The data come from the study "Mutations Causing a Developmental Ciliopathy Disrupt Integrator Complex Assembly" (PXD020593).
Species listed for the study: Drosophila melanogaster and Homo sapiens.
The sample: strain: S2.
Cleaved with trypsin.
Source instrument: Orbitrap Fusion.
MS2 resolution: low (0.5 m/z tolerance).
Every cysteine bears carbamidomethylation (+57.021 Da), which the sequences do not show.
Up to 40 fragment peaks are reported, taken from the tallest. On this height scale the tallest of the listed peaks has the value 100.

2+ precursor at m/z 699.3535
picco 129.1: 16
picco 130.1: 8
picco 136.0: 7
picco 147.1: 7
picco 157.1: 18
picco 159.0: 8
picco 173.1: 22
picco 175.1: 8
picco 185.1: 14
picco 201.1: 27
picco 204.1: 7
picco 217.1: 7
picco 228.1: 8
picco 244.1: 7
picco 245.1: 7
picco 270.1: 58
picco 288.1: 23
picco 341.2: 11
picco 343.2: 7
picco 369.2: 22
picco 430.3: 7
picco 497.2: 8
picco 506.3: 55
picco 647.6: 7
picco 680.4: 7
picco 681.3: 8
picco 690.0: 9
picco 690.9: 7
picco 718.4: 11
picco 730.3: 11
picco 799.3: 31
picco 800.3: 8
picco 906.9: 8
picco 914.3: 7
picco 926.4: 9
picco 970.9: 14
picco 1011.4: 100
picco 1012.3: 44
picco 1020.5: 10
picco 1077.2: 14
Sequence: SLSVPDGPQSSPAR
Estimated confidence: 0.99
Modified residues: none
Theoretical neutral mass: 1396.6947 Da
Precursor error: -1.6 ppm
Backbone bonds with an ion: 8 of 13
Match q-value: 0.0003
Protein: Protein split ends (spen, Q8SX83)
Protein's organism: Drosophila melanogaster
Residues whose order the peaks leave open: S1-L2, G7-S10, P12-A13
Annotation:
175.1	y1
343.2	y3
430.3	y4
799.3	y8
914.3	y9
1011.4	y10
506.3	y10++
201.1	b2
288.1	b3
157.1	y1-H2O
228.1	y2-H2O
497.2	y10-H2O++
270.1	b3-H2O
369.2	b4-H2O
173.1	a2
800.3	y8 13C
1012.3	y10 13C